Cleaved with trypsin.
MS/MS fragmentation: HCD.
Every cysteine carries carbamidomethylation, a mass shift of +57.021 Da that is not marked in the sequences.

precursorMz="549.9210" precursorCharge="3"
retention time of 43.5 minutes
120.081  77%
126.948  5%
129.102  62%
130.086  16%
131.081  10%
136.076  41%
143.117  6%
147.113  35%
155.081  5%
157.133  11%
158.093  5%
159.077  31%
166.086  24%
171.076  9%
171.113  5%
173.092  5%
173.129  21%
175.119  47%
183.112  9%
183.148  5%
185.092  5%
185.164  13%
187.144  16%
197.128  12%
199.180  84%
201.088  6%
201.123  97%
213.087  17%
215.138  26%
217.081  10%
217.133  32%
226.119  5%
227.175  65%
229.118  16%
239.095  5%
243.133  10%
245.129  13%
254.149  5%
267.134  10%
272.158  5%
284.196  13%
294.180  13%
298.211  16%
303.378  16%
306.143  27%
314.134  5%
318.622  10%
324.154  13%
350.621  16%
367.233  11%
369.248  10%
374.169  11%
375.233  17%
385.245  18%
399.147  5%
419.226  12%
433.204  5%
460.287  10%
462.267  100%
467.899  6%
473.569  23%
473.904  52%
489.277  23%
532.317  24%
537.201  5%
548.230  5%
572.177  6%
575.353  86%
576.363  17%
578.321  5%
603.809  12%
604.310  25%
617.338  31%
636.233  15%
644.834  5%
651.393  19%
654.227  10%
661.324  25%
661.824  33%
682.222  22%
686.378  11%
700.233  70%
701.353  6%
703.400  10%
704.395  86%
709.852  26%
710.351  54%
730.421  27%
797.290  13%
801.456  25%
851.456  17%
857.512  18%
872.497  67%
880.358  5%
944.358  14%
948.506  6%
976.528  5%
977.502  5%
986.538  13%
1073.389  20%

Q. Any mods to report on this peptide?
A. Affirmative: oxidation on M5.

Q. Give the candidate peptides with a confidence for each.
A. AGHDM(+15.99)GDPFEISTVR [0.99]

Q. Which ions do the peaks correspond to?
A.
175.119: y1
375.233: y3
462.267: y4
575.353: y5
704.395: y6
851.456: y7
948.506: y8
700.233: b7
350.621: b7++
797.290: b8
399.147: b8++
944.358: b9
1073.389: b10
537.201: b10++
158.093: y1-NH3
686.378: y6-H2O
636.233: b7-CH4SO
682.222: b7-H2O
880.358: b9-CH4SO
374.169: PFE internal
120.081: immonium F